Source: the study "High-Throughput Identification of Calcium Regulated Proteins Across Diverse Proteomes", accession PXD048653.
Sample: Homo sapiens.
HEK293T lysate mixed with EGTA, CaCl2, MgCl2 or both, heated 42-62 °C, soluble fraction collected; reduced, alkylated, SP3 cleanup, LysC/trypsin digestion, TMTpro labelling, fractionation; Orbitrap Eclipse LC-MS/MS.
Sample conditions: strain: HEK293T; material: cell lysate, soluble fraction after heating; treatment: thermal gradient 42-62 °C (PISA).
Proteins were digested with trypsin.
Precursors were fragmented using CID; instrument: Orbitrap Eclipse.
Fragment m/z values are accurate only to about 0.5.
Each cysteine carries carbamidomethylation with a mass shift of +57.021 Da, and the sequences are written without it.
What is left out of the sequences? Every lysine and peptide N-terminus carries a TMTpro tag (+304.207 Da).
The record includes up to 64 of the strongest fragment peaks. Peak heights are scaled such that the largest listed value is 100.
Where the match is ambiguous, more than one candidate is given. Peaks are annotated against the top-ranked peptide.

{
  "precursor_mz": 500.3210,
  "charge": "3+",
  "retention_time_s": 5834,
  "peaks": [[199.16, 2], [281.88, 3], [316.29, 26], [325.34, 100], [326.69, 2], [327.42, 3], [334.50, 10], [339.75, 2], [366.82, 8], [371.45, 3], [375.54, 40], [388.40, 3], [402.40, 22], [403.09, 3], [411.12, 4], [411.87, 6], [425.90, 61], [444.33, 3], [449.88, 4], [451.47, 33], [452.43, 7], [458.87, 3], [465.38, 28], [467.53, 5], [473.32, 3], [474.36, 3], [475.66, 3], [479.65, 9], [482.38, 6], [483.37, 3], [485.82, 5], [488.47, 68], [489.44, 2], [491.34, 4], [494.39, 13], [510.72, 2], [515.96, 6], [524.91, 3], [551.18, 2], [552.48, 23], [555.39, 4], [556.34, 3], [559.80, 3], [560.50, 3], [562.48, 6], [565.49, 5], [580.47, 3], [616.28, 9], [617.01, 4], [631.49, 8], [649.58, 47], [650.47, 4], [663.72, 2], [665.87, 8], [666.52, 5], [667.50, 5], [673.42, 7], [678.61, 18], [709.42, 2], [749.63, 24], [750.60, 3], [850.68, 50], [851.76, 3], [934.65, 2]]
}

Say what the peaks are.
451.47 = y1 +K, 552.48 = y2 +T, 649.58 = y3 +P, 325.34 = y3^2, 934.65 = y6 +LAT, 565.49 = b2 +FL, 678.61 = b3 +L, 749.63 = b4 +A, 375.54 = b4^2, 850.68 = b5 +T, 425.90 = b5^2, 631.49 = y3-18, 402.40 = y5-18^2, 465.38 = b6-18^2, 494.39 = p-18^3, 650.47 = y3 iso1, 851.76 = b5 iso1

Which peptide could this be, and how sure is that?
FLLATPTK
Match confidence: secure, 99%